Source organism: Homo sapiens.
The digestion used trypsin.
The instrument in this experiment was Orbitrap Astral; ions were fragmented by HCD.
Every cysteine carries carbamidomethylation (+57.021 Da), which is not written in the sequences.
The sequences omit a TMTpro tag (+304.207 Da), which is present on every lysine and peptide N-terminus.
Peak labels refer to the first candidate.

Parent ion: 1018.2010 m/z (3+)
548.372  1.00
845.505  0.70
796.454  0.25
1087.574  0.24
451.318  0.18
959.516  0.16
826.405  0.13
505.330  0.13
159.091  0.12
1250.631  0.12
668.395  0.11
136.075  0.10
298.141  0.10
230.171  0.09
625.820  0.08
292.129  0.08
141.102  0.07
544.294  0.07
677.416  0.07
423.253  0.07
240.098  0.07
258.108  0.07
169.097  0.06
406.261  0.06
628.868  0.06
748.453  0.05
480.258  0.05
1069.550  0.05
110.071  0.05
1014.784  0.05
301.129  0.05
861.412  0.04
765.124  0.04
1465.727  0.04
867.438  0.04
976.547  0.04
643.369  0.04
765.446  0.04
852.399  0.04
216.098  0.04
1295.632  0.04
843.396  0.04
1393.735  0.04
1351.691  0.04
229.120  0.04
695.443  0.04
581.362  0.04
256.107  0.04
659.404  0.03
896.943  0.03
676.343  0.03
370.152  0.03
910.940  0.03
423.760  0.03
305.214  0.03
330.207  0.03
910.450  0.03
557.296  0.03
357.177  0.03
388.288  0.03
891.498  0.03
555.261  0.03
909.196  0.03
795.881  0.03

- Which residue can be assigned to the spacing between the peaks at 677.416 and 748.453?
  The interval measures 71.037 and matches alanine (A), residue mass 71.037.

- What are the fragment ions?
    136.075 Y immonium
  141.102 int PA-CO
  159.091 W immonium
  169.097 int PA
  216.098 int TN
  229.120 int VE
  240.098 int EQ-H2O
  258.108 int EQ
  292.129 int YQ
  298.141 int PAE
  301.129 int NW
  305.214 whole tag
  330.207 y3-H2O^2
  357.177 int VEQ
  406.261 b1
  423.253 y5^2
  451.318 y1
  505.330 b2
  548.372 y2
  659.404 y3-H2O
  668.395 b3
  677.416 y3
  748.453 y4
  796.454 b4
  845.505 y5
  959.516 b5
  1087.574 b6
  1250.631 b7
  1351.691 b8
  1465.727 b9

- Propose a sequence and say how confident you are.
  1. TVYQYQYTNWSVEQLPAEPK, probability 99%